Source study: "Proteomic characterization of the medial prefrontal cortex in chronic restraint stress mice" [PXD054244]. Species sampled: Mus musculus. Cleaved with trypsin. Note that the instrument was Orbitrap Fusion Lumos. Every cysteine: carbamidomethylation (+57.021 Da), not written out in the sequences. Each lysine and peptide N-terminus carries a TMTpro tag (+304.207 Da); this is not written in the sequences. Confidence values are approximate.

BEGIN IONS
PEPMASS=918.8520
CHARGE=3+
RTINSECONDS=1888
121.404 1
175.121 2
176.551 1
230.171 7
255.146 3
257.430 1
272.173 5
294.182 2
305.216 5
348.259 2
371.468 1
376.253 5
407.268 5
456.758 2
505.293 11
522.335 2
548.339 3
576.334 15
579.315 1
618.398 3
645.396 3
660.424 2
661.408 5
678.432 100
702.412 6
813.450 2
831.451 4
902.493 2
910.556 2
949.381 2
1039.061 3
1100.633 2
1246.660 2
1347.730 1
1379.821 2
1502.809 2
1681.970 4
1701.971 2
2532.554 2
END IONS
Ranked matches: {"AEAPGTVSSAAEGPKDPPVLPR": 0.90}
Molecular formula: C109[13C]14H202N28[15N]4O38 | Error: +4.8 ppm | Explained intensity: 82% | Cleavages seen: 9 of 21 | From protein: NudC domain-containing protein 3 (Nudcd3, Q8R1N4) | Position in protein: 151-172 | Species: Mus musculus | Residues the ladder does not order: P4-T6, V7-A11, G13-D16, P17-L20
Fragment annotation: {"y(1)": 175.121, "y(2)-NH3": 255.146, "y(2)": 272.173, "PPV internal": 294.182, "whole tag": 305.216, "a(1)": 348.259, "b(1)": 376.253, "PPVL internal": 407.268, "b(2)": 505.293, "a(3)": 548.339, "b(3)": 576.334, "PKD internal": 645.396, "y(6)-NH3": 661.408, "y(6)": 678.432, "GPKD internal": 702.412, "b(6)-H2O": 813.450, "b(6)": 831.451, "b(16)++": 1039.061, "b(11)": 1246.660, "y(10)": 1379.821}